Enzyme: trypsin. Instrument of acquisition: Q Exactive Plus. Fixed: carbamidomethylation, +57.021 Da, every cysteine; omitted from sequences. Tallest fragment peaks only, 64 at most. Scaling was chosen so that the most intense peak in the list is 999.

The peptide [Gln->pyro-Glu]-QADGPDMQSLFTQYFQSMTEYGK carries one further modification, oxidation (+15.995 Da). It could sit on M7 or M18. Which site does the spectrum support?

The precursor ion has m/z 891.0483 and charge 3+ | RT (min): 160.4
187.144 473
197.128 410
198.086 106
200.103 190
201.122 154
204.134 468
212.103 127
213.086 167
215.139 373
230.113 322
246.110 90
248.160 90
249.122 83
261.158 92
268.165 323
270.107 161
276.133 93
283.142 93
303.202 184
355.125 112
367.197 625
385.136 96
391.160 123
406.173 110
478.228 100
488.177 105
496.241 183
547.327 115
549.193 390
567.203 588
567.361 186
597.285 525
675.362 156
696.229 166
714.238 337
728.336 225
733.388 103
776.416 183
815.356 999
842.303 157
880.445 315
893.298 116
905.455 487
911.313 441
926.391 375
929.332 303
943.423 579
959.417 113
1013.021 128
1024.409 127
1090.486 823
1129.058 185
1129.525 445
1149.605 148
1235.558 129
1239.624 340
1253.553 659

Localization to M7 is in line with y7 at 815.356, y9 at 1090.486 and y10 at 1253.553; localization to M18 is not. The answer is M7, corresponding to [Gln->pyro-Glu]-QADGPDM[Oxidation]QSLFTQYFQSMTEYGK.

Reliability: 0.99
Labelled peaks:
ion	m/z
int. SL	201.122
y2	204.134
int. TQ-H2O	212.103
int. PD	213.086
int. TQ	230.113
int. FT	249.122
int. LF	261.158
a3	270.107
int. FQ	276.133
b4	355.125
y3	367.197
int. DGPD	385.136
y4-H2O	478.228
int. PDM[Oxidation]Q	488.177
y4	496.241
b6-H2O	549.193
b6	567.203
y5	597.285
b7-H2O	696.229
b7	714.238
y6	728.336
y7	815.356
b8	842.303
b9-H2O	911.313
y8-NH3	926.391
b9	929.332
y8	943.423
b10-H2O	1024.409
y9	1090.486
y10-H2O	1235.558
y10	1253.553